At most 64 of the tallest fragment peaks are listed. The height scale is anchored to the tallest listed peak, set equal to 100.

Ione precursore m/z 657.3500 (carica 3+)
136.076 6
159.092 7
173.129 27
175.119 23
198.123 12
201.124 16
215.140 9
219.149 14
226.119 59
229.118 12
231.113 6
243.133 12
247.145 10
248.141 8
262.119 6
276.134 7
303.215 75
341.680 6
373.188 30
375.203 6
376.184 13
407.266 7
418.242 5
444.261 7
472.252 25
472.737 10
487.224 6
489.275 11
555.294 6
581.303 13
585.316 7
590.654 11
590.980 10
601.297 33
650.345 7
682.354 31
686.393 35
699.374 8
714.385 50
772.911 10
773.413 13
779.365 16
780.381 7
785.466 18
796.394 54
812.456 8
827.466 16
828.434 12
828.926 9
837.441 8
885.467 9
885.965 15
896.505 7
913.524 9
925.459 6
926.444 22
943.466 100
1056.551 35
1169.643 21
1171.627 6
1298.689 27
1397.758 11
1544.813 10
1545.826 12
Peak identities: y1+ (175.12); y2+ (303.22); y3+ (418.24); y4+ (581.30); y5+ (682.35); y5++ (341.68); y6+ (796.39); y7+ (943.47); y8+ (1056.55); y9+ (1169.64); y9++ (585.32); y10+ (1298.69); y11+ (1397.76); y11++ (699.37); y12+ (1544.81); y12++ (772.91); y14++ (885.47); b2+ (201.12); y6-NH3+ (779.37); y7-H2O+ (925.46); y7-NH3+ (926.44); y13-NH3++ (828.43); b5-H2O+ (555.29); a2+ (173.13); PQ-CO internal (198.12); EL-CO internal (215.14); FV-CO internal (219.15); PQ internal (226.12); VE internal (229.12); EL internal (243.13); FV internal (247.15); QF-CO internal (248.14); FN internal (262.12); QF internal (276.13); PQF internal (373.19); QFV internal (375.20); FVEL internal (489.28); PQFVE internal (601.30); PQFVEL internal (714.39); immonium Y (136.08); y12++ isotope (773.41); y14++ isotope (885.97); y12+ isotope (1545.83)
Candidates:
* LSPQFVELIFNTYDKR, 0.99
Mass error: -1.4 ppm; Bonds covered: 13 of 15; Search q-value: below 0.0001

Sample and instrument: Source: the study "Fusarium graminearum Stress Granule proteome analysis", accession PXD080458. Species of origin: Fusarium graminearum. The study characterises heat shock-induced stress granule-like structures in the wheat pathogen Fusarium graminearum, using purification followed by RNA-seq and proteomics. Proteins in the stress granule-enriched fraction were compared with whole-cell lysate under heat shock to find putative stress granule components, such as the mRNA export factor FgYra1. Recorded for this sample: extract: stress granule-enriched fraction. For digestion, trypsin was used. The instrument used was Q Exactive.